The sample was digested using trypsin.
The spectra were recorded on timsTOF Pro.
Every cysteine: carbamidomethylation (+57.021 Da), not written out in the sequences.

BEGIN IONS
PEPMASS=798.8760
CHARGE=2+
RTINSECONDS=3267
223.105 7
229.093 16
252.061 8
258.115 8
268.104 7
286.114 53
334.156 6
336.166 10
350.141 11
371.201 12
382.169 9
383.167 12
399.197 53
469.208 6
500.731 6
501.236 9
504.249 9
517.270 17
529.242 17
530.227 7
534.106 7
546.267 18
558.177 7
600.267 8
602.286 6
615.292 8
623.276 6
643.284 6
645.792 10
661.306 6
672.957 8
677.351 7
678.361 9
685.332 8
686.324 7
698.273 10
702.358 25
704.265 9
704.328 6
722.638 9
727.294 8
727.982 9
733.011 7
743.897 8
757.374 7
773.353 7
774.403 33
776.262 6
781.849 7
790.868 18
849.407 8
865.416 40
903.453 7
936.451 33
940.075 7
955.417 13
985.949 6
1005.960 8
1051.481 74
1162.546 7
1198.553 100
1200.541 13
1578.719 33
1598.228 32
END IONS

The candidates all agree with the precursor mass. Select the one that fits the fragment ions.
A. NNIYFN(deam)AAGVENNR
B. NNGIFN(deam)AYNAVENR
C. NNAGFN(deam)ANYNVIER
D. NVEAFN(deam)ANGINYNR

B, peptide NNGIFN(deam)AYNAVENR. The number of matched b and y ions is 1 for A, 10 for B, 1 for C and 0 for D.

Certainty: secure, 99%
Fragment annotation:
- 517.27: y4
- 702.36: y6
- 865.42: y7
- 936.45: y8
- 1051.48: y9
- 1198.55: y10
- 229.09: b2
- 286.11: b3
- 399.20: b4
- 546.27: b5
- 685.33: y6-NH3
- 268.10: b3-H2O
- 382.17: b4-NH3
- 529.24: b5-NH3
- 643.28: b6-H2O
- 258.12: a3
- 371.20: a4